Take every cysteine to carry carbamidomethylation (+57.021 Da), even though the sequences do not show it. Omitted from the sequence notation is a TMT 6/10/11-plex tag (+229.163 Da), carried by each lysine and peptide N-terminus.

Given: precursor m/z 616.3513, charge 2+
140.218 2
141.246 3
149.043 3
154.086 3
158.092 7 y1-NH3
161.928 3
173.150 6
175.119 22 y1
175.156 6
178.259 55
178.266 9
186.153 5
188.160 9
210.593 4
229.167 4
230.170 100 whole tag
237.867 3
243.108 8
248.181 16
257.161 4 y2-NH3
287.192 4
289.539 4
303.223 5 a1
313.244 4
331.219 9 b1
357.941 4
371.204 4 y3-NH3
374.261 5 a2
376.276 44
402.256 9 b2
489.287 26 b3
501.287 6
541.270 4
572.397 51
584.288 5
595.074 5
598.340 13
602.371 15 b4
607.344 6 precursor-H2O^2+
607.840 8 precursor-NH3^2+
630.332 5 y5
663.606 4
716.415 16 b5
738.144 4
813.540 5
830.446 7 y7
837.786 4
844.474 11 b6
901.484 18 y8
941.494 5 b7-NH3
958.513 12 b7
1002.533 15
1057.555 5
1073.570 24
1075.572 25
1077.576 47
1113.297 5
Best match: TASINQNVR - firm
Chemical formula: C48[13C]4H91N16[15N]O17
Precursor error: -0.2 ppm
Matched intensity: 41%
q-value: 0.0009
Precursor neutral mass: 1230.688 Da

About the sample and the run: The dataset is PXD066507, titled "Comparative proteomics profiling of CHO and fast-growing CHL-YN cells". The sample material stems from Cricetulus griseus. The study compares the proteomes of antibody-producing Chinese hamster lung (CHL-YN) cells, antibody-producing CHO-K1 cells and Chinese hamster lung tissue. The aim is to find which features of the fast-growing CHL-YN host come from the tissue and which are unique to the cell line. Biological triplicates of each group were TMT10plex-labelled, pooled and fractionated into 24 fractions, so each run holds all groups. Sample conditions: tmt channels: CHO-K1-IgG cells, CHL-YN-IgG cells, lung tissue (triplicates); fraction: 23. Protease used: trypsin. Acquisition details: instrument Orbitrap Fusion Lumos, fragmentation HCD.